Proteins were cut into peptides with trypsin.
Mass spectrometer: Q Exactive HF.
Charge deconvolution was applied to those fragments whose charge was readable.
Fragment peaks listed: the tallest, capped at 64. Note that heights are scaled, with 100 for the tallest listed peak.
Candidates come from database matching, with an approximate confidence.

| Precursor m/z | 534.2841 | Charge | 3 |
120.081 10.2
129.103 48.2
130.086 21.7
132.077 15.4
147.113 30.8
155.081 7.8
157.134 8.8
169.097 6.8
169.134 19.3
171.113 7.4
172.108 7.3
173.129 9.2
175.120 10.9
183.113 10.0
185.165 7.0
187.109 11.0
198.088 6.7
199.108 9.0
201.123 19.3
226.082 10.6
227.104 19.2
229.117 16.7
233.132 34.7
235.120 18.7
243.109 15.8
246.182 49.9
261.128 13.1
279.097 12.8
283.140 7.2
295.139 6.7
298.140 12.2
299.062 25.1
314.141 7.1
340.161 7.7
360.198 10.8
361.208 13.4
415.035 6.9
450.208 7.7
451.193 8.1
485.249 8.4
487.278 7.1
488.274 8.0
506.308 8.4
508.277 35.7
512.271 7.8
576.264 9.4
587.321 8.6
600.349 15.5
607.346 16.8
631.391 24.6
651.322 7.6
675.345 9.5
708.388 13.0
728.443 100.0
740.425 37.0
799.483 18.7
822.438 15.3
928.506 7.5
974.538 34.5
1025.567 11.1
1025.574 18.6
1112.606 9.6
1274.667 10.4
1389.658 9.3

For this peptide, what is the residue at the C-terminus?
K (lysine).

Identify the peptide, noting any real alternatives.
M(+15.99)LVESPEAPSQLRK
Assignment confidence: firm

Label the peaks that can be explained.
147.113 = y1 | 631.391 = y5 | 728.443 = y6 | 799.483 = y7 | 1025.574 = y9 | 1112.606 = y10 | 261.128 = b2 | 360.198 = b3 | 576.264 = b5 | 129.103 = y1-18 | 130.086 = y1-17 | 512.271 = b5-64 | 233.132 = a2 | 298.140 = int. PEA

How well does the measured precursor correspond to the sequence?
Computed m/z 534.2836, giving +0.9 ppm error.

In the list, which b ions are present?
b2, b3 and b5.